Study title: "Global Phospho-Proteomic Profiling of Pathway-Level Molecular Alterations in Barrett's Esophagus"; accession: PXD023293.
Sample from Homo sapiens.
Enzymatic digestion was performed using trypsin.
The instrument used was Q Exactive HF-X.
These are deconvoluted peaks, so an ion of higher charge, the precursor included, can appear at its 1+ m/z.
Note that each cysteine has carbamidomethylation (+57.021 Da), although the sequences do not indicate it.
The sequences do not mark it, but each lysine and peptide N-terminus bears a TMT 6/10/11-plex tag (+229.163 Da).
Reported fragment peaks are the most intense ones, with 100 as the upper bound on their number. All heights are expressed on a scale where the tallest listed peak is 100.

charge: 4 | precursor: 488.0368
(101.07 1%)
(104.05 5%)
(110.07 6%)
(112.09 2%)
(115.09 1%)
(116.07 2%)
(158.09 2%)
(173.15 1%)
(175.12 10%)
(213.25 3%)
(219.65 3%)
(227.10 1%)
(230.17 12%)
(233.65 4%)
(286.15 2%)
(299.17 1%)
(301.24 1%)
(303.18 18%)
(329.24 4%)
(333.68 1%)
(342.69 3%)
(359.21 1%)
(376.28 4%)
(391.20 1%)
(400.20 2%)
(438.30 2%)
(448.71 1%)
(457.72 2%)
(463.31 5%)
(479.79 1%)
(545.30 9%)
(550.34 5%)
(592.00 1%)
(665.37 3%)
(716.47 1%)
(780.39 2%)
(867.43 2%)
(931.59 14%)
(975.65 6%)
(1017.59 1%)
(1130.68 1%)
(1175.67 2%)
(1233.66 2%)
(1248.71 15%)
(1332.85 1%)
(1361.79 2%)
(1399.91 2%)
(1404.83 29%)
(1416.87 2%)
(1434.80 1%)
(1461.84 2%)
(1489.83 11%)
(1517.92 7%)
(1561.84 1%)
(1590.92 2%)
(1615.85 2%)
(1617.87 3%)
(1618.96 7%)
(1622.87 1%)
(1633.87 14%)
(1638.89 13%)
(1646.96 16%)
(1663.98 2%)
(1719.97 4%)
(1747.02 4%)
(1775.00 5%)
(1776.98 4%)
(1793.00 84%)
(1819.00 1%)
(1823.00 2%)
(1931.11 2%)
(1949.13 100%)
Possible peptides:
#1 EKSEKDLEQR (very high)
Formula: C75[13C]12H148N19[15N]3O27; Theoretical neutral mass: 1948.1198 Da; Mass error: -0.9 ppm; Bonds covered: 7 of 9; Protein: V-type proton ATPase subunit D (ATP6V1D, Q9Y5K8); Position in protein: 214-223; Residues whose order the peaks leave open: S3-E4, K5-D6
Fragment annotation:
m/z 175.12: y1
m/z 303.18: y2
m/z 545.30: y4
m/z 1017.59: y6
m/z 1233.66: y8
m/z 1590.92: y9
m/z 359.21: b1
m/z 716.47: b2
m/z 1404.83: b6
m/z 1517.92: b7
m/z 1646.96: b8
m/z 1775.00: b9
m/z 158.09: y1-NH3
m/z 286.15: y2-NH3
m/z 1618.96: a8
m/z 1747.02: a9
m/z 1949.13: precursor
m/z 101.07: Imm-Q
m/z 112.09: Imm-R-NH3
m/z 230.17: whole tag